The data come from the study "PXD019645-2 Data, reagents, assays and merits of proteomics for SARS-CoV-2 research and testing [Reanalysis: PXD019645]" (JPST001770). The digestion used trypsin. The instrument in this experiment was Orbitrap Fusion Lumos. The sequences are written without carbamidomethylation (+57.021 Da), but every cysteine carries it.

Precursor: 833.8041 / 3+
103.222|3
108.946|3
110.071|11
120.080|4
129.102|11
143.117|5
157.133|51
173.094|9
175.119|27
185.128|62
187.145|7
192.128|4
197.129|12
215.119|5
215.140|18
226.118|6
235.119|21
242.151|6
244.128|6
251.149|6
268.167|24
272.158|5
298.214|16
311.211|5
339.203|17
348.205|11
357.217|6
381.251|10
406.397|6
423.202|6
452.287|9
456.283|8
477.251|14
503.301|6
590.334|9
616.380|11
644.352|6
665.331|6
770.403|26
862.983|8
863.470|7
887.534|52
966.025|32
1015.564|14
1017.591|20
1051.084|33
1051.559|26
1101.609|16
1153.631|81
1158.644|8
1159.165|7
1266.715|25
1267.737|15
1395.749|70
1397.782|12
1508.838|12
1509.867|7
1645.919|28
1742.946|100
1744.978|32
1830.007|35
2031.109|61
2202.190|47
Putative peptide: ALLTAVTSPHIEIHEGTILQTVR - 99%
Elemental formula: C111H187N31O34; Monoisotopic mass: 2498.3857 Da; Precursor error: +1.9 ppm; Intensity explained: 73%; Cleavages seen: 16 of 22; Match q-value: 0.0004; Measured neutral mass: 2498.390 Da; Residues whose order the peaks leave open: A1-L2, H14-E15, G16-I18, Q20-V22
Identified fragments: {"1742.946": "y15", "1153.631": "y10", "1395.749": "y12", "185.128": "b2", "887.534": "y8", "157.133": "a2", "2202.190": "y20", "1830.007": "y16", "1051.084": "y19²⁺", "966.025": "y17²⁺", "1645.919": "y14", "175.119": "y1", "1266.715": "y11", "235.119": "int. PH", "215.140": "int. LT", "1101.609": "y20²⁺", "298.214": "b3", "1015.564": "y18²⁺", "477.251": "int. PHIE", "197.129": "int. LT-H2O", "1508.838": "y13", "348.205": "int. PHI", "616.380": "y5", "110.071": "Imm-H", "381.251": "b4-H2O", "590.334": "int. PHIEI", "173.094": "int. TA", "452.287": "b5-H2O", "862.983": "y15-H2O²⁺", "456.283": "int. TILQ", "187.145": "int. LT-CO", "863.470": "y15-NH3²⁺", "423.202": "int. TSPH", "503.301": "y4", "251.149": "int. HI", "242.151": "int. LQ"}